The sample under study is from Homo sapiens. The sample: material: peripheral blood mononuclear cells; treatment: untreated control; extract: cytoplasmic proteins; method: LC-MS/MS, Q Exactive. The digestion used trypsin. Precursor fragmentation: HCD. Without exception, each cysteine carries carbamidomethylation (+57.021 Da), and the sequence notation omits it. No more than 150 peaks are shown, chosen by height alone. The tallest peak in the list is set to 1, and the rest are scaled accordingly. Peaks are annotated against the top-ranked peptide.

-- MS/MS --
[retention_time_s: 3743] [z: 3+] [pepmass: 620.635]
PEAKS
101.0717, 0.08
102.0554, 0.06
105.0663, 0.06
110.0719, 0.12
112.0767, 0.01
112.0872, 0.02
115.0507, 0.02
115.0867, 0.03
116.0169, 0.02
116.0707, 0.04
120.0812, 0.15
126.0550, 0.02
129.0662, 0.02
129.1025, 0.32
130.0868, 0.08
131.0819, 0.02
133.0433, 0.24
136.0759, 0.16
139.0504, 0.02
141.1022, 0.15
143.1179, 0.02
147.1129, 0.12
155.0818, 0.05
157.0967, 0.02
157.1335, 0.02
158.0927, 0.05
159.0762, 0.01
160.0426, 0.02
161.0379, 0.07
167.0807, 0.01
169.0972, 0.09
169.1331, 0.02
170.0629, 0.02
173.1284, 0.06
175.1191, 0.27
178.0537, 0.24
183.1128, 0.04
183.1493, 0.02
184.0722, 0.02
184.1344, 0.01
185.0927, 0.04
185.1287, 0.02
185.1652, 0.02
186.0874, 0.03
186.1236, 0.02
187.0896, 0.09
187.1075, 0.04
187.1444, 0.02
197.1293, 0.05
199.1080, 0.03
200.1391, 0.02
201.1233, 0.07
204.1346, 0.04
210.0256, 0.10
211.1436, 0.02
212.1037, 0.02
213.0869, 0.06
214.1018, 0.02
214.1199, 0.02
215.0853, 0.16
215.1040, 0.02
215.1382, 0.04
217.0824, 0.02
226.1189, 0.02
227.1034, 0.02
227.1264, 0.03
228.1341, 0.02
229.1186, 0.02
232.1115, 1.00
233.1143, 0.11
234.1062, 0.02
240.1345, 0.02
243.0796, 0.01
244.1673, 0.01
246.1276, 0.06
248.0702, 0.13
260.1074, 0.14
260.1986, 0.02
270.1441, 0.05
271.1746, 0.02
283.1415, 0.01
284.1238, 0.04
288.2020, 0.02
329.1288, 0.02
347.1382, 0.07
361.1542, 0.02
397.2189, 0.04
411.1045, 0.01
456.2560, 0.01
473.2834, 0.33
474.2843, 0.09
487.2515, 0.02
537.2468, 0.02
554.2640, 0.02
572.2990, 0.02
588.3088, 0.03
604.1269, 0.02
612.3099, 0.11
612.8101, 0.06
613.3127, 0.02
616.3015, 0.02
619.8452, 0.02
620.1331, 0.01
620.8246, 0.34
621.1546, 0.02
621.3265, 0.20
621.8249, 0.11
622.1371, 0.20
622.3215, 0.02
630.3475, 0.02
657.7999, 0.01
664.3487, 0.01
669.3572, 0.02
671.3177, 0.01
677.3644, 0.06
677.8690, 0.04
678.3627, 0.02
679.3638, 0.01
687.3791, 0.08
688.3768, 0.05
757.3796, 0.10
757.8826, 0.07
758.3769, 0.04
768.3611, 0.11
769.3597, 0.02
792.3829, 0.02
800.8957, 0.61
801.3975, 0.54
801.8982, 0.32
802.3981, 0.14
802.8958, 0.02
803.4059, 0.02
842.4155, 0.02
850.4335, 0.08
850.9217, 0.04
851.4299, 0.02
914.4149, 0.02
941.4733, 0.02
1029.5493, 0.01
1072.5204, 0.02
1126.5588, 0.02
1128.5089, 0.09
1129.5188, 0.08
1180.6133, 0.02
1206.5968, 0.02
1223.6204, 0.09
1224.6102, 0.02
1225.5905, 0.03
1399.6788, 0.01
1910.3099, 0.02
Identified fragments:
175.1191  y1 +R
288.2020  y2 +L
473.2834  y4 +NA
588.3088  y5 +D
687.3791  y6 +V
572.2990  y10++
677.3644  y12++ +LP
757.3796  y13++ +C
800.8957  y14++ +S
850.4335  y15++ +V
260.1074  b2 +CV
347.1382  b3 +S
158.0927  y1-NH3
271.1746  y2-NH3
456.2560  y4-NH3
941.4733  y8-NH3
1126.5588  y10-NH3
1223.6204  y11-NH3
612.3099  y11-NH3++
792.3829  y14-NH3++
329.1288  b3-H2O
133.0433  a1
232.1115  a2
155.0818  PG internal
157.1335  AL-CO internal
169.0972  VS-H2O internal
183.1493  LP-CO internal
185.1287  AL internal
186.0874  GQ internal
187.1075  VS internal
211.1436  LP internal
215.1040  DV internal
248.0702  SC internal
283.1415  PGQ internal
361.1542  SCL internal
554.2640  PGQRD internal
101.0717  Imm-Q
112.0872  Imm-R-NH3
233.1143  a2 isotope
474.2843  y4 isotope
612.8101  y11-NH3++ isotope
613.3127  y11-NH3++ 2nd isotope
677.8690  y12++ isotope
688.3768  y6 isotope
757.8826  y13++ isotope
801.3975  y14++ isotope
801.8982  y14++ 2nd isotope
802.3981  y14++ 3rd isotope
Interpretation: CVSCLPGQRDVDNALR (99%)
Calculated mass: 1858.8778 Da
Share of listed intensity explained: 52%
Organism: Homo sapiens
Measured neutral mass: 1858.883 Da